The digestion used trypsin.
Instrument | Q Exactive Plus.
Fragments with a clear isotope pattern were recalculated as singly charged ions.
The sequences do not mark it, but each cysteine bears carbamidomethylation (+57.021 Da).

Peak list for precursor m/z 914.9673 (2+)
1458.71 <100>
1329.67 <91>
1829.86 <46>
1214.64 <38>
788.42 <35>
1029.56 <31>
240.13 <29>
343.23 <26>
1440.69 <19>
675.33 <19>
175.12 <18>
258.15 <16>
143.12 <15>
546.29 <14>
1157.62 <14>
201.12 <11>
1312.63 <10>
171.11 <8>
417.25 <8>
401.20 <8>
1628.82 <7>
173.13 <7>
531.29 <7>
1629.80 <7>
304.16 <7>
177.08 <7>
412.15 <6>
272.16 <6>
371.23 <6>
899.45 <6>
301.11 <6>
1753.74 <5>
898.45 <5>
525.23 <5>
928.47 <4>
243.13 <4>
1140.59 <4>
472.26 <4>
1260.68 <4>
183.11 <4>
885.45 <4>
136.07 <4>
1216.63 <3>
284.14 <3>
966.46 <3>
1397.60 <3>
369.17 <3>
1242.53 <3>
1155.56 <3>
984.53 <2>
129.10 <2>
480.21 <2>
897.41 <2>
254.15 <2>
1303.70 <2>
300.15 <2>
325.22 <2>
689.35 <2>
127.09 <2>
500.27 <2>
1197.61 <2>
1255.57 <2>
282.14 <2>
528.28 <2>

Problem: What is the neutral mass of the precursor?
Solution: (m/z − 1.00728) × 2 = 1827.920 Da.

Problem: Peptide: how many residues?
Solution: 16 residues long.

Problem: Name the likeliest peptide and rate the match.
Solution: VTGIEN[Deamidated]GQLQLEEIER (firm)

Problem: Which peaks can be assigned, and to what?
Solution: 143.12 is internal-GI-CO, 171.11 is internal-GI, 173.13 is a2, 175.12 is y1, 183.11 is b2-H2O, 201.12 is b2, 240.13 is b3-H2O, 243.13 is internal-IE, 254.15 is internal-TGI-H2O, 258.15 is b3, 272.16 is internal-TGI, 282.14 is internal-GIE-H2O, 300.15 is internal-GIE, 301.11 is internal-N[Deamidated]GQ, 304.16 is y2, 343.23 is a4, 371.23 is b4, 401.20 is internal-TGIE, 417.25 is y3, 500.27 is b5, 528.28 is y4-H2O, 546.29 is y4, 675.33 is y5, 788.42 is y6, 899.45 is y7-NH3, 1029.56 is y8, 1140.59 is y9-NH3, 1157.62 is y9, 1197.61 is y10-NH3, 1214.64 is y10, 1312.63 is y11-NH3, 1329.67 is y11, 1440.69 is y12-H2O, 1458.71 is y12, 1628.82 is y14, 1629.80 is y14 M+1

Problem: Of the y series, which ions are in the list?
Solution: y1, y2, y3, y4, y5, y6, y8, y9, y10, y11, y12 and y14.

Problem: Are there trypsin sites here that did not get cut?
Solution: Zero.

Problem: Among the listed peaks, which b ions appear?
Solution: b2, b3, b4 and b5.